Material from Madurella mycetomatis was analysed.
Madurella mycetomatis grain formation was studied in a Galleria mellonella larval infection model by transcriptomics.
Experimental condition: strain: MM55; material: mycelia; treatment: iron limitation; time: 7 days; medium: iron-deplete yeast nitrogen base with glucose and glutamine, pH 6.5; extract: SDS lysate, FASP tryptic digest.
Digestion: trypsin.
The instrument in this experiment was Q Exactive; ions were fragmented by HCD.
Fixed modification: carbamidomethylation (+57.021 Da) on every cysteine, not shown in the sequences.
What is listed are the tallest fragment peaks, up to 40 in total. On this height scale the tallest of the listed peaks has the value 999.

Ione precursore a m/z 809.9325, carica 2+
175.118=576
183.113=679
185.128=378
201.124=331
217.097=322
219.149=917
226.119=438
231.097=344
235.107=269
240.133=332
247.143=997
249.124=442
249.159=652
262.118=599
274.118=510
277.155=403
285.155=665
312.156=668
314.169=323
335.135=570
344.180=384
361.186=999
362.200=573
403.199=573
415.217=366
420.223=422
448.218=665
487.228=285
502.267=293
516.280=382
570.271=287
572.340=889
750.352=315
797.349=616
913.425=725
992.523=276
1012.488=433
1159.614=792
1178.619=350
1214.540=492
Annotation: 219.149 a2, 247.143 b2, 361.186 b3, 362.200 y3, 487.228 internal PQFN, 572.340 y5, 1159.614 y10
Best hit: VFNVPQFNTPISQK
Assignment confidence: very likely, 90%
Other possibilities: none
Modifications: none | Chemical formula: C75H115N19O21 | Mass error: -0.6 ppm | Intensity explained: 27% | Source protein: Eukaryotic translation initiation factor 2A (MMYC01_201328, A0A175WFX9) | Location: 203-216 | Observed mass: 1617.850 Da | Order taken from the database: V1-F2, P5-T9, P10-I11, S12-K14